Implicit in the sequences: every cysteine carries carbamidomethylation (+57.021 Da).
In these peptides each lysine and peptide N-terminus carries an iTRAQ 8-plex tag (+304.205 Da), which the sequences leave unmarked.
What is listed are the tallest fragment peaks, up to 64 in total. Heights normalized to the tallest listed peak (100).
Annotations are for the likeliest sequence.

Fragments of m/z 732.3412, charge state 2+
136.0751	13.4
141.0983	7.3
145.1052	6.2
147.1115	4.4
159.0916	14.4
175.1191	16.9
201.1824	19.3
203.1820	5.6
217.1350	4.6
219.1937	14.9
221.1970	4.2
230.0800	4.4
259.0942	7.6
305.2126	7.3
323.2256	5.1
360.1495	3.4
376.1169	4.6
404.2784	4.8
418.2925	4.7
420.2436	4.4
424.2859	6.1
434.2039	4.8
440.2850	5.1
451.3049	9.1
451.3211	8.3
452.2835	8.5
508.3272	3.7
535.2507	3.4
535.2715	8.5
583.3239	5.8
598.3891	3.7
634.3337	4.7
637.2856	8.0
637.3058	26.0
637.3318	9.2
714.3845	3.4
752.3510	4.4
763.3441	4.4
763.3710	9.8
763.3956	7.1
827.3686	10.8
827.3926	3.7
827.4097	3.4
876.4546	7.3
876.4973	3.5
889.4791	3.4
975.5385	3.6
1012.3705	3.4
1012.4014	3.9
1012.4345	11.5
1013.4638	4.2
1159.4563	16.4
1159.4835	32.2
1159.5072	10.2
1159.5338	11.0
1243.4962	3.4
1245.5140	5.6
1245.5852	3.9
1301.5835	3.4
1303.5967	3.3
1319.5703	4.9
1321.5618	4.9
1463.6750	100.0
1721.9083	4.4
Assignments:
175.1191 y1 +R
637.3058 y4 +WFE
752.3510 y5 +D
1012.4345 y7 +ME
452.2835 b1 +F
583.3239 b2 +M
827.3926 b4 +ED
1013.4638 b5 +W
434.2039 y3-NH3
424.2859 a1
159.0916 imm. W
305.2126 tag ion
Proposed peptide: FMEDWFER
P(correct): 99%
Modified residues: only the fixed ones
Molecular formula: C61[13C]7H94N15[15N]O18S
Calculated monoisotopic mass: 1462.6858 Da
Matched intensity: 20%
Cleavages seen: 6 of 7
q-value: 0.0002
Order not shown by the fragments: F6-E7

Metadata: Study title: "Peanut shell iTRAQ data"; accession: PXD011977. Derived from Arachis hypogaea. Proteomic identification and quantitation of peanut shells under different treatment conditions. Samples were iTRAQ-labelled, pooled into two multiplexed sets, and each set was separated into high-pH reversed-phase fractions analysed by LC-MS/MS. Experimental condition: run type: fraction series; material: shell; extract: high-pH reversed-phase peptide fraction; itraq channels: mixed treatment conditions. The peptides come from proteins digested with trypsin. Acquisition instrument: TripleTOF 5600.